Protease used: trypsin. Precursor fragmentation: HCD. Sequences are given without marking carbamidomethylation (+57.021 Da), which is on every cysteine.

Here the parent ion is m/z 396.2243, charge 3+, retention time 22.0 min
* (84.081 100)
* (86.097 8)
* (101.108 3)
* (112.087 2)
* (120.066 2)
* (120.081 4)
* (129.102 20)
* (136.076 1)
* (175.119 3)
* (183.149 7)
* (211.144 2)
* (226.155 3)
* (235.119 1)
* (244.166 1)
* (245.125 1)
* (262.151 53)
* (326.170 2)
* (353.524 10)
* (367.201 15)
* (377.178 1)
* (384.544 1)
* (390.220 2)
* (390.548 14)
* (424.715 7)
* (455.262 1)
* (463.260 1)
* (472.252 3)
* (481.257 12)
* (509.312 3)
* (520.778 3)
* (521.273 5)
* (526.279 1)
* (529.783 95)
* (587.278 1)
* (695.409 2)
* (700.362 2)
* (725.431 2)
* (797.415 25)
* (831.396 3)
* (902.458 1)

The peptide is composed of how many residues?
10 amino acid residues.

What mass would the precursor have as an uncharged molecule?
M = (m/z − 1.00728) × 3 = 1185.651 Da.

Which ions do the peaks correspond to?
y1 +R 175.119
y2 +S 262.151
y3 +D 377.178
y6^2+ +SLR 367.201
y7^2+ +D 424.715
y8^2+ +I 481.257
y9^2+ +P 529.783
y9^3+ 353.524
b2 +KP 226.155
b8^2+ 463.260
y2-17 245.125
y7-17 831.396
y8-18^2+ 472.252
y9-18^2+ 520.778
y9-17^2+ 521.273
a1 101.108
p-18^3+ 390.220
p-17^3+ 390.548
int PI-28 183.149
int PI 211.144
int PID 326.170
imm(K-17) 84.081
imm(L/I) 86.097
imm(R-17) 112.087

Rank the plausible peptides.
KPIDSLRDSR (99%)